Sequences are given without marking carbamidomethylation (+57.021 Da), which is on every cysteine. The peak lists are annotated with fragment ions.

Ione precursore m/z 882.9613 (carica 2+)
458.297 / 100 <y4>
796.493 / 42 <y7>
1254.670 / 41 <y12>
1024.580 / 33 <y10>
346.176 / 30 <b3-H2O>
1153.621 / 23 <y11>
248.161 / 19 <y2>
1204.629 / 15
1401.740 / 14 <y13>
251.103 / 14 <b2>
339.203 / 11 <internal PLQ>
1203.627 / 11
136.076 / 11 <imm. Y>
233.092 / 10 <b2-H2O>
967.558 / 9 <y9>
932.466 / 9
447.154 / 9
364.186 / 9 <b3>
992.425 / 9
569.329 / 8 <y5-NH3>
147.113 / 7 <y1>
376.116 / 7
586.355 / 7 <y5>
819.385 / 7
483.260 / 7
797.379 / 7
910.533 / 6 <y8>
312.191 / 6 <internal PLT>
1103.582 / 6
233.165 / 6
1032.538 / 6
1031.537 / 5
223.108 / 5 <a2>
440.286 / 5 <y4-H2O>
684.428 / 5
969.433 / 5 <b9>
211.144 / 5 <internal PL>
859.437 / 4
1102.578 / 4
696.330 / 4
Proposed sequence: YSLFTEGGNPLQPLTK (prob. 0.99)
Precursor mass error: -0.8 ppm
Explained intensity: 78%
Bond coverage: 12 of 15
Taxon: Synechocystis sp.
Order not fixed by the main ion series: Y1-S2, P10-L11, P13-L14

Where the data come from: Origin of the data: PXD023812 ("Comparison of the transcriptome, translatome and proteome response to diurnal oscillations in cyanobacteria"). Sample: Synechocystis sp. PCC 6803 substr. GT-I. The sample: strain: PCC 6803 substrain GT-I; material: cells; medium: BG-11; setting: turbidostat photobioreactor, artificial day-night light regime, 7% CO2. Protease used: trypsin. Tandem mass spectra were obtained on Q Exactive HF by means of HCD fragmentation.